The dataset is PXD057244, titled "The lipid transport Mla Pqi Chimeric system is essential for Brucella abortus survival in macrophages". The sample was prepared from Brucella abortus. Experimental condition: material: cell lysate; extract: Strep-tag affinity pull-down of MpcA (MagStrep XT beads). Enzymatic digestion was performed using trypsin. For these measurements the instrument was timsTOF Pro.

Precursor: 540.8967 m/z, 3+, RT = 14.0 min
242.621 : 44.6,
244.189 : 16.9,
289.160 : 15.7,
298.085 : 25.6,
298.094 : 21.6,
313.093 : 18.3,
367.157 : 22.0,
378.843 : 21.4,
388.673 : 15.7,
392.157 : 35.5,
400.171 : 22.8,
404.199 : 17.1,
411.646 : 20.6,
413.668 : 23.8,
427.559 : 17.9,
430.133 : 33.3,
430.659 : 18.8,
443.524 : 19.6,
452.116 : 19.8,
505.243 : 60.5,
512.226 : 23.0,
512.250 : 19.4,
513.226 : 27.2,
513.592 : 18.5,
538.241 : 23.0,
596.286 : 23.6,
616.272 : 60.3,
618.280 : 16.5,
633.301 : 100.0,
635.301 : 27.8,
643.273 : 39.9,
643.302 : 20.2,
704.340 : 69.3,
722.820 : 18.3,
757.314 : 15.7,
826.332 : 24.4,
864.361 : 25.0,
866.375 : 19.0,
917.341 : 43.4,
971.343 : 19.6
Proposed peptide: C[Carbamidomethyl]HTIMNC[Carbamidomethyl]AQTC[Carbamidomethyl]PK
Est. probability: 0.99
Other possibilities: none in contention
PTMs: carbamidomethylation on C1, carbamidomethylation on C7 and carbamidomethylation on C11
Formula: C63H105N21O21S4
Calculated monoisotopic mass: 1619.6677 Da
Error: +0.4 ppm
Cleavages seen: 8 of 12
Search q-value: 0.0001
From protein: Succinate dehydrogenase iron-sulfur subunit (sdhB, Q57AZ5)
Residues: 227-239
Species: Brucella abortus
Order taken from the database: C1-H2, T3-I4, C11-K13
What each peak is:
y5	633.301
y6	704.340
y4	505.243
y5-NH3	616.272
b7	917.341
b5	643.273
y7	864.361
b4	512.226
b2	298.094
b8-NH3	971.343
y3	404.199
b6	757.314